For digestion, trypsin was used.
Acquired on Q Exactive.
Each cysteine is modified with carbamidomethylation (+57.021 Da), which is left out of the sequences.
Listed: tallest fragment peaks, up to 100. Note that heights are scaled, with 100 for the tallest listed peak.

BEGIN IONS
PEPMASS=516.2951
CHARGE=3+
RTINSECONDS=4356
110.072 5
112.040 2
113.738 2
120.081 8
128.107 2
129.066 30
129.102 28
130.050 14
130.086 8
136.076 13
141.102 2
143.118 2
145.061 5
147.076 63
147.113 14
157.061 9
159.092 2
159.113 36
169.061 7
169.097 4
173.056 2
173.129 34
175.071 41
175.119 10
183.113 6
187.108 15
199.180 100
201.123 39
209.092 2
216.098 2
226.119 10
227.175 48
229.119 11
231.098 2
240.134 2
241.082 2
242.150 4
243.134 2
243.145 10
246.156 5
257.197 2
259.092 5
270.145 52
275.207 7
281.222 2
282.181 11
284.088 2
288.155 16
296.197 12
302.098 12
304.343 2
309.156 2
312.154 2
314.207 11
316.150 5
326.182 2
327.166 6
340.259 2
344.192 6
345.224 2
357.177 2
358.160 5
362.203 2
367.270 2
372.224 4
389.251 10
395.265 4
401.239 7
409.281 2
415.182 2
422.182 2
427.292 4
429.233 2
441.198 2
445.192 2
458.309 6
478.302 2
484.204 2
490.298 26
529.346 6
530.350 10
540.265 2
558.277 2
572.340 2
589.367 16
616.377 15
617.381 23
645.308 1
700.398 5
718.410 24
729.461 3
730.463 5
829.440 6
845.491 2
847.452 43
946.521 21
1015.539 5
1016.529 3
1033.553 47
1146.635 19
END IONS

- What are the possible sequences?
  SSLLLSVEEVTNKK, 0.99

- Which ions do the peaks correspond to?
  internal-LL-CO (199.18), a(2) (147.08), b(3)-H2O (270.15), internal-LL (227.18), y(9) (1033.55), y(7) (847.45), b(2) (175.07), internal-SL (201.12), internal-SV-CO (159.11), internal-SL-CO (173.13), y(1)-H2O (129.10), y(4) (490.30), y(6) (718.41), y(8) (946.52), y(10) (1146.64), y(5) (589.37), b(3) (288.16), internal-SV (187.11), y(1) (147.11), internal-SLL-H2O (296.20), internal-VE (229.12), internal-SLL (314.21), internal-NK (243.15), y(3) (389.25), b(2)-H2O (157.06), y(1)-NH3 (130.09), y(2) (275.21), b(4) (401.24), internal-SL-H2O (183.11), y(7)-H2O (829.44), internal-TNK (344.19), y(9)-H2O (1015.54), internal-VEE (358.16), internal-EE (259.09), internal-SVE (316.15), y(6)-H2O (700.40), internal-SV-H2O (169.10), y(3)-NH3 (372.22), internal-SLLL (427.29), y(9)-NH3 (1016.53), internal-SVEE (445.19), y(2)-H2O (257.20), internal-EE-H2O (241.08), internal-LLL (340.26), internal-TN (216.10), internal-LSVE (429.23), internal-TNK-H2O (326.18), internal-EE-CO (231.10), y(5)-NH3 (572.34)